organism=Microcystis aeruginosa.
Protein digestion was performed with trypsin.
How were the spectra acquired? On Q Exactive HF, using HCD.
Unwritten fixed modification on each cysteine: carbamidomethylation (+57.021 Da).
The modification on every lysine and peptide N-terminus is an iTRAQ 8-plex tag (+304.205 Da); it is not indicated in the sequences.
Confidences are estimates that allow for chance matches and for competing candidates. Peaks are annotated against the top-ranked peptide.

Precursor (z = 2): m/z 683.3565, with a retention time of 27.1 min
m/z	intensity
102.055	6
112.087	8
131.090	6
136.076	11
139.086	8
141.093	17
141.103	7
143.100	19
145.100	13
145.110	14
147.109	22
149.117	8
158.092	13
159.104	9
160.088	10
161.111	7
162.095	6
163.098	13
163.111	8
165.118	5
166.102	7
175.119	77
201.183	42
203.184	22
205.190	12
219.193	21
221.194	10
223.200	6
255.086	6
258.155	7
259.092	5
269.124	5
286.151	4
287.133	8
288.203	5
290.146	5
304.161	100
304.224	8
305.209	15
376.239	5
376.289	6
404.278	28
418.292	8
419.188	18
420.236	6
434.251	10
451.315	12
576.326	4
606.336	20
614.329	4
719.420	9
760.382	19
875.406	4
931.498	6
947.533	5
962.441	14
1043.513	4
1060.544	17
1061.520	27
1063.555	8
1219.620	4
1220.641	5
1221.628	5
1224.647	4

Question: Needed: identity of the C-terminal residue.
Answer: Arginine, R.

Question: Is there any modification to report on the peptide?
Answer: Yes, modified as follows: deamidation on N6.

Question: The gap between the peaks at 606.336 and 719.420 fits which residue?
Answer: The gap comes to 113.084. The residue that fits is leucine or isoleucine (L/I), residue mass 113.084.

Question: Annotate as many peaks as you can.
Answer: 175.119 = y_1 +R | 304.161 = y_2 +E | 419.188 = y_3 +D | 760.382 = y_6 +LIN[Deamidated] | 875.406 = y_7 +D | 962.441 = y_8 +S | 404.278 = b_1 +V | 606.336 = b_3 +SD | 719.420 = b_4 +L | 947.533 = b_6 +IN[Deamidated] | 158.092 = y_1-NH3 | 286.151 = y_2-H2O | 287.133 = y_2-NH3 | 376.289 = a_1 | 102.055 = imm. E | 112.087 = imm. R-NH3 | 305.209 = whole tag

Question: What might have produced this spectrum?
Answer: VSDLIN[Deamidated]DER (confidence 99%)